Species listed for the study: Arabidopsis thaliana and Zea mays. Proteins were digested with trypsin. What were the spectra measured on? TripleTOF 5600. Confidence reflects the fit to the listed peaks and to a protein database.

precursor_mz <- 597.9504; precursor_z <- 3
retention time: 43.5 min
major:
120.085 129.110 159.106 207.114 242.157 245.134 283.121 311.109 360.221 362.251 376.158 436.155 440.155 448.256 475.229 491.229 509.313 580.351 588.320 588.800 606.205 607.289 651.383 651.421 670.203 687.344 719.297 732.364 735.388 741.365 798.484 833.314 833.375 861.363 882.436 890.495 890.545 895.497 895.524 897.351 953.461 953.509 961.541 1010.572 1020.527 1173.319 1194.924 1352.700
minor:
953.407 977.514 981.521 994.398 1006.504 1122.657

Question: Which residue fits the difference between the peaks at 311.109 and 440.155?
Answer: Measured gap 129.046 versus residue mass 129.043: a match to glutamate (E).

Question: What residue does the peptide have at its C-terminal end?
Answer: K = lysine.

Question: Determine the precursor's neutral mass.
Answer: First m/z − 1.00728, then × 3: 1790.829 Da.

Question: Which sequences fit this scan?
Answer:
* M[Oxidation]YEDDINPFAAFSKK [high, 99%]

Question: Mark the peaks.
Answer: 362.251 y3 | 509.313 y4 | 580.351 y5 | 651.383 y6 | 798.484 y7 | 895.497 y8 | 448.256 y8++ | 1122.657 y10 | 1352.700 y12 | 741.365 y13++ | 311.109 b2 | 440.155 b3 | 670.203 b5 | 897.351 b7 | 994.398 b8 | 732.364 y13-H2O++ | 376.158 b3-CH4SO | 606.205 b5-CH4SO | 719.297 b6-CH4SO | 283.121 a2 | 120.085 imm(F)

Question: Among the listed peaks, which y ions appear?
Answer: y3, y4, y5, y6, y7, y8, y10, y12 and y13.

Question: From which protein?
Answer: Protein CASP (LOC103625954, A0A1D6GJK5, Zea mays), residues 607 to 621 (other genes whose proteins hold it: 2).

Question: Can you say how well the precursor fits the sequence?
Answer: Taking 597.9468 as the calculated m/z, the error equals +6.0 ppm.

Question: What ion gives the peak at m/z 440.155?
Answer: What appears at m/z 440.155 is b3, namely the first 3 residues (MYE), charge 1+.